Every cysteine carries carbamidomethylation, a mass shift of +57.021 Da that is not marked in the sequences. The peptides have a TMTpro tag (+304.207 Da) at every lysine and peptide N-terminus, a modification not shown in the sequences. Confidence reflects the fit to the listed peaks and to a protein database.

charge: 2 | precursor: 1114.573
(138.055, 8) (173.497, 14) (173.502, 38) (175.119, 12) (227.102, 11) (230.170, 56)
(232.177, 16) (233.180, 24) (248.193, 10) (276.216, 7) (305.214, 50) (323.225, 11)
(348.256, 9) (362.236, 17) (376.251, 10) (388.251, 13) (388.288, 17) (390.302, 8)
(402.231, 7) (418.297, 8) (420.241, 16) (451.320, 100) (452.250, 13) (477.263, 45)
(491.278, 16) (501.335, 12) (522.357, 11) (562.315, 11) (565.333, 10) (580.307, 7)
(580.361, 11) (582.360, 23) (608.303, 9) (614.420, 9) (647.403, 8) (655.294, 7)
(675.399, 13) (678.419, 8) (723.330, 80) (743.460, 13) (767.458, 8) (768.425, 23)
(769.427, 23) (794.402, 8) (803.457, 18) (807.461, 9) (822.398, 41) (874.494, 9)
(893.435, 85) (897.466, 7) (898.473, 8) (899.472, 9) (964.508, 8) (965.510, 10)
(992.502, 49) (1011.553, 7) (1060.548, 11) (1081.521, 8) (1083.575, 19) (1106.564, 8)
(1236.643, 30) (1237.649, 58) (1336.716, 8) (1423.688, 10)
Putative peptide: GDMDVAVPEIEGEMK [0.99]
Chemical formula: C83[13C]14H160N18[15N]4O32S2 | Theoretical neutral mass: 2227.1362 Da | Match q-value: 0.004
Peak identities:
ion	m/z
y1 +K	451.320
y2 +M	582.360
y4 +GE	768.425
y5 +E	897.466
y8 +PEI	1236.643
b1 +G	362.236
b2 +D	477.263
b3 +M	608.303
b4 +D	723.330
b5 +V	822.398
b6 +A	893.435
b7 +V	992.502
y2-NH3	565.333
a3	580.307
a5	794.402
a7	964.508
PE internal	227.102
PEIEGE internal	655.294
cleaved tag	305.214
y4 isotope	769.427
y5 isotope	898.473
y5 2nd isotope	899.472
a7 isotope	965.510

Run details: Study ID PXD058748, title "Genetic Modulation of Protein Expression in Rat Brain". The sample originates from Rattus norvegicus. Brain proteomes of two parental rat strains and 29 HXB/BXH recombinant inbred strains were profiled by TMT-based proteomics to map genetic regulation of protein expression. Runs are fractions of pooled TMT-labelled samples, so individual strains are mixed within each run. Sample conditions: material: whole brain. Cleavage enzyme: trypsin. Which instrument and fragmentation? Orbitrap Fusion and HCD.